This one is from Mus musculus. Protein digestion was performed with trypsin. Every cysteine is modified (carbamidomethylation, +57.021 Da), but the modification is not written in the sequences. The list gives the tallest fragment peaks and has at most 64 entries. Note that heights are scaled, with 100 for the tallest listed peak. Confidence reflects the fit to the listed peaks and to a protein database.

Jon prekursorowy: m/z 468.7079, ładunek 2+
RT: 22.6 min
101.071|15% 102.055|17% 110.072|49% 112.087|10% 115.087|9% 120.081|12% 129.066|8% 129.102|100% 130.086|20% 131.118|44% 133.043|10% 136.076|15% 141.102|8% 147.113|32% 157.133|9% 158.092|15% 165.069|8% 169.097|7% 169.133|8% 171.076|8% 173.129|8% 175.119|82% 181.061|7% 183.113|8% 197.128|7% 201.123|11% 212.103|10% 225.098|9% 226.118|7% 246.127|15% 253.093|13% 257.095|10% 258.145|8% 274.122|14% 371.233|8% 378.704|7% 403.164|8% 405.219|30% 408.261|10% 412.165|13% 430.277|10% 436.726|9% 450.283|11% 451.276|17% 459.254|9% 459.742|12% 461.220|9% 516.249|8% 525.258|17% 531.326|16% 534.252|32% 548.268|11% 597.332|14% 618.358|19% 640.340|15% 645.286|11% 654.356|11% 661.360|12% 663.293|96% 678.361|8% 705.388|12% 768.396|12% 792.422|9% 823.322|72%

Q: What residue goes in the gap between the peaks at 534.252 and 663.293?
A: Gap: 129.041 | Match: glutamate (E) | Residue mass: 129.043

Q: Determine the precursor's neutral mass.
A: First m/z − 1.00728, then × 2: 935.401 Da.

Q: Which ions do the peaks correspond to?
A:
175.119: y1 +R
534.252: y4 +ETE
663.293: y5 +E
823.322: y6 +C
412.165: y6^2+
274.122: b2 +LC
403.164: b3 +E
158.092: y1-17
645.286: y5-18
246.127: a2
102.055: imm E
112.087: imm R-17
133.043: imm C(cam)

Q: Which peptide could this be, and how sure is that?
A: LCEETER (fairly confident)

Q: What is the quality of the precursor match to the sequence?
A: Taking 468.7082 as the calculated m/z, the error equals -0.6 ppm.

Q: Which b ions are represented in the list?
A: b2 and b3.

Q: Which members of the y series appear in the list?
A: y1, y4, y5 and y6.